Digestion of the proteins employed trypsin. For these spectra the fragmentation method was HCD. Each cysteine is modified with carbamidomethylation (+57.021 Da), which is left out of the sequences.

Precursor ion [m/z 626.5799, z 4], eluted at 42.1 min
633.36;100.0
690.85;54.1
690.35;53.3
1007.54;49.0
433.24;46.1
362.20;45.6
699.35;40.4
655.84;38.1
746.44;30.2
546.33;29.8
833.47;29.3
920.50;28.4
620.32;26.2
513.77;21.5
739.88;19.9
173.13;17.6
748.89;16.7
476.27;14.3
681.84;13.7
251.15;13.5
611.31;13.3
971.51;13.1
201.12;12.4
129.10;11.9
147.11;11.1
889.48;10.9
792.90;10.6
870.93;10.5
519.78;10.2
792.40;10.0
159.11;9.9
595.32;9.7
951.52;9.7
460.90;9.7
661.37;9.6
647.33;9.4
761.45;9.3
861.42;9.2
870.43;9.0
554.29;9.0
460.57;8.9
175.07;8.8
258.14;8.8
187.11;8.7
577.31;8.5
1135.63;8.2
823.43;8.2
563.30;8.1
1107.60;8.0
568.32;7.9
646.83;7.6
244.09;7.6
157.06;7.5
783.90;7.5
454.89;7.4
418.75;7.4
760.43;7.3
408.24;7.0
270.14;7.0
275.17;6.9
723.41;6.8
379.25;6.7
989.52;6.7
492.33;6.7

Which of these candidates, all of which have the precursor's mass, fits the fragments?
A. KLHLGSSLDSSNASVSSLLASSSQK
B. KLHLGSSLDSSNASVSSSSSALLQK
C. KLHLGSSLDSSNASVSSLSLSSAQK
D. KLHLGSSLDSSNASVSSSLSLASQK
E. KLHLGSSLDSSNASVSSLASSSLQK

It is D, KLHLGSSLDSSNASVSSSLSLASQK. Matched b and y ions: 20 for A, 19 for B, 21 for C, 23 for D and 20 for E.

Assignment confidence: near certain, 99%
Identified fragments: y1-H2O = 129.10 | y1 = 147.11 | int(SS-H2O) = 157.06 | int(SV-CO) = 159.11 | int(SL-CO) = 173.13 | int(SS) = 175.07 | int(SV) = 187.11 | int(SL) = 201.12 | int(LH) = 251.15 | y2-NH3 = 258.14 | y2 = 275.17 | y3 = 362.20 | b3 = 379.25 | y8-H2O++ = 408.24 | b8++ = 418.75 | y4 = 433.24 | b9++ = 476.27 | b4 = 492.33 | b10++ = 519.78 | y5 = 546.33 | b11-H2O++ = 554.29 | b11++ = 563.30 | b12-H2O++ = 611.31 | b12++ = 620.32 | y6 = 633.36 | b13-H2O++ = 646.83 | b13-H2O++ 13C = 647.33 | b13++ = 655.84 | b14-H2O++ = 690.35 | b14-H2O++ 13C = 690.85 | b14++ = 699.35 | b7 = 723.41 | b15-H2O++ = 739.88 | y7 = 746.44 | b15++ = 748.89 | b16-NH3++ = 783.90 | b16++ = 792.40 | b16++ 13C = 792.90 | y8 = 833.47 | b18-H2O++ = 870.43 | b18-H2O++ 13C = 870.93 | y9 = 920.50 | b9 = 951.52 | y10-H2O = 989.52 | y10 = 1007.54